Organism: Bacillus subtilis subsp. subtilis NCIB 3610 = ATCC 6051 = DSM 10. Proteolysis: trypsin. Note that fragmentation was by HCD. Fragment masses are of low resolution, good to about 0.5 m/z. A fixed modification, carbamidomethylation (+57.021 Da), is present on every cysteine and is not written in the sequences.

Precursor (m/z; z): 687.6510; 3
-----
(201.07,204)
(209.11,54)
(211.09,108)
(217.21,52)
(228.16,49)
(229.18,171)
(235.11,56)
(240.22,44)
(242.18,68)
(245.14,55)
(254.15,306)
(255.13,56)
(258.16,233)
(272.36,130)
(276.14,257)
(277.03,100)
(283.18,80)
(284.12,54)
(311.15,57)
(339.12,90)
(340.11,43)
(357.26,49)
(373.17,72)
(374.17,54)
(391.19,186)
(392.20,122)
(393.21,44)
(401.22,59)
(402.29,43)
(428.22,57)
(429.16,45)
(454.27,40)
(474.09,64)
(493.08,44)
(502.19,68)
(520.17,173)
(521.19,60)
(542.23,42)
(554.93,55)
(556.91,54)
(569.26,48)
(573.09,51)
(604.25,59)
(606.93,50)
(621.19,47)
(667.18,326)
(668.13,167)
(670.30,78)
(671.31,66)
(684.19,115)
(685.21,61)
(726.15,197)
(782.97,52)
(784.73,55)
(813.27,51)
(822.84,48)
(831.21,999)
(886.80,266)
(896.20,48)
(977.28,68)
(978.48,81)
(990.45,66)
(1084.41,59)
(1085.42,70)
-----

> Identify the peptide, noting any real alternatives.
ATVEPLKDDDFYFEDEK
Est. probability: 99%

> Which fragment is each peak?
831.21 → y13++
667.18 → y5
254.15 → b3-H2O
886.80 → y14-NH3++ or y14-H2O++
276.14 → y2
258.16 → y2-H2O
201.07 → b4++
726.15 → y11++
391.19 → y3
520.17 → y4
668.13 → y5 isotope
272.36 → b3
502.19 → y4-H2O
977.28 → y7
521.19 → y4 isotope
401.22 → b4
1084.41 → b10
604.25 → y9++
813.27 → y6-NH3

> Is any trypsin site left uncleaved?
1, namely after K7.

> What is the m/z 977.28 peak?
mz=977.28; ion=y7; description=the last 7 residues (FYFEDEK), charge 1+